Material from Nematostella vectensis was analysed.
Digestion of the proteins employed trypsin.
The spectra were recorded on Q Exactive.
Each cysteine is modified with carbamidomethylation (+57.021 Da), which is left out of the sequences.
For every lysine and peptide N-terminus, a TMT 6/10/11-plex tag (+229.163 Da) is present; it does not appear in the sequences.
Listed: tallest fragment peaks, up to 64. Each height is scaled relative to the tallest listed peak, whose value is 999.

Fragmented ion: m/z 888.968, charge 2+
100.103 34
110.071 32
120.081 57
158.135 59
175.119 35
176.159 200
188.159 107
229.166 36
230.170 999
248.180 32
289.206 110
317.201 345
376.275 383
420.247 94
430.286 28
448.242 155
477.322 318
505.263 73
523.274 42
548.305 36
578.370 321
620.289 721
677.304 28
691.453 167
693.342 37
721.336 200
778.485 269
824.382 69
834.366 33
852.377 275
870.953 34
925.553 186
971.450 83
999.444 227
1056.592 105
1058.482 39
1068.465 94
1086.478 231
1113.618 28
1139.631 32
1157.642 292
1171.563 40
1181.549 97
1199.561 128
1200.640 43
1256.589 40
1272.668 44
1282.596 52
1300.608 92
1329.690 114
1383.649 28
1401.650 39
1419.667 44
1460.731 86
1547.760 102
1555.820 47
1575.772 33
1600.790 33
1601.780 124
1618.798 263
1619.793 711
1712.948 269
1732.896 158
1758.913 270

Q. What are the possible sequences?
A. SMGDTMFSLTTK (prob. 0.99)

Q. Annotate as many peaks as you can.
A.
ion	m/z
tag ion	230.170
b4	620.289
y1	376.275
b1	317.201
y3	578.370
y2	477.322
y8	1157.642
b6	852.377
y5	778.485
b8	1086.478
b7	999.444
b5	721.336
y6	925.553
y4	691.453
b2	448.242
b9	1199.561
y10	1329.690
a1	289.206
y7	1056.592
b9-H2O	1181.549
a2	420.247
b8-H2O	1068.465
b10	1300.608
y11	1460.731
a7	971.450
b3	505.263
a6	824.382
immonium F	120.081
b10-H2O	1282.596
y9	1272.668
a9	1171.563
a8	1058.482
b11	1401.650
a5	693.342
b6-H2O	834.366
y8-H2O	1139.631
b11-H2O	1383.649